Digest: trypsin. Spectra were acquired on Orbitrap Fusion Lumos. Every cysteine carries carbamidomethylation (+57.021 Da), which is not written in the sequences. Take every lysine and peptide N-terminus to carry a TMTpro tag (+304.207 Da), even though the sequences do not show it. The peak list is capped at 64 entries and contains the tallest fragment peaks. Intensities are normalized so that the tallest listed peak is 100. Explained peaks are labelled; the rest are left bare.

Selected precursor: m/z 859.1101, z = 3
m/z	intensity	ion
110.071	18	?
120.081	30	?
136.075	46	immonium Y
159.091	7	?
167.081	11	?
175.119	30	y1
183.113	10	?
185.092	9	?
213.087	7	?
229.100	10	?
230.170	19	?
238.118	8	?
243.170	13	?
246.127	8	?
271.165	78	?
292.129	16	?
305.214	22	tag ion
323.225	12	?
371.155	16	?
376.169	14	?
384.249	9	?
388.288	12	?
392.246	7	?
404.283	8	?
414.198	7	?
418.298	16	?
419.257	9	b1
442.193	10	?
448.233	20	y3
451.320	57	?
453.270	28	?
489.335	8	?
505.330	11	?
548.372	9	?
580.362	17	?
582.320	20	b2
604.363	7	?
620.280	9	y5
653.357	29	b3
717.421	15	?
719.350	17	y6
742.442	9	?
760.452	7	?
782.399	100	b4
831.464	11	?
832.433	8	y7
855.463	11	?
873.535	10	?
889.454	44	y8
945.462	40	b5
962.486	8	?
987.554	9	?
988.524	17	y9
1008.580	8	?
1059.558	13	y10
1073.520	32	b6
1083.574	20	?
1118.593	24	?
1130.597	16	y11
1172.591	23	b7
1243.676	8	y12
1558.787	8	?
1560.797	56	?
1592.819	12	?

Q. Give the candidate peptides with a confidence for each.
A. NYAEYQVCLAAVGLVGDLCR, probable

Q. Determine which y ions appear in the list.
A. y1, y3, y5, y6, y7, y8, y9, y10, y11 and y12.